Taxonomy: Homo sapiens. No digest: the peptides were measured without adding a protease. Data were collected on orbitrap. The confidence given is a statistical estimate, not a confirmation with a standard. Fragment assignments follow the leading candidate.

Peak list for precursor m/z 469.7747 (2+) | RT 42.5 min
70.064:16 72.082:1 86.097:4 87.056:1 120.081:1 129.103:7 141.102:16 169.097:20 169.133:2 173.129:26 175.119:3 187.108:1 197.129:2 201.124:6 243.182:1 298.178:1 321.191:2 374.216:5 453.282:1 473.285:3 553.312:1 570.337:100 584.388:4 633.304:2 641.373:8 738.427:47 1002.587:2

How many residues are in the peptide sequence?
9 residues long.

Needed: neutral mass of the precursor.
With 1.00728 as the proton mass, (m/z − 1.00728) × 2 = 937.535 Da.

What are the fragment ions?
570.337 = y5, 738.427 = y7, 173.129 = a2, 169.097 = int(PA), 70.064 = immonium P, 141.102 = int(PA-CO), 641.373 = y6, 201.124 = b2, 374.216 = y3, 86.097 = immonium L/I, 473.285 = y4, 175.119 = y1, 321.191 = y6^2+, 169.133 = int(PV-CO), 197.129 = int(PV), 553.312 = y5-NH3, 72.082 = immonium V, 298.178 = b3

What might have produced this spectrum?
SLPAPVAQR (secure)

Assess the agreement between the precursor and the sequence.
We calculate m/z 469.7745, so the error is +0.4 ppm.

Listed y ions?
y1, y3, y4, y5, y6 and y7.

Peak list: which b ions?
b2 and b3.